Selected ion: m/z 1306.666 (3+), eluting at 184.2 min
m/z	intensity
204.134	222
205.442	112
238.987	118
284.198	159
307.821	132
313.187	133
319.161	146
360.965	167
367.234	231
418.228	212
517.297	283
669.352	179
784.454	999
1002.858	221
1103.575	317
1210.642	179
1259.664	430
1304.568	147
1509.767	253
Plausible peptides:
* AVIAAENIEAEVQKVEDMQQIVSYGVMSTPGLVVDGK - 0.90
Modifications: none; Chemical formula: C170H281N43O58S2; Theoretical neutral mass: 3916.9802 Da; Explained intensity: 74%; Neutral mass: 3916.976 Da; Order not fixed by the main ion series: A1-I3, A4-N7, I8-V22, S23-Y24, G25-V26, M27-T29, P30-L32, G36-K37
Matched peaks:
204.13	y2
319.16	y3
418.23	y4
517.30	y5
784.45	y8
1103.58	y11
1259.66	y13
1509.77	y15
284.20	b3
669.35	b7
367.23	internal PGLV

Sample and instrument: The sample analysed here came from Chlorobaculum tepidum TLS. Protease used: trypsin. Dissociation method: HCD.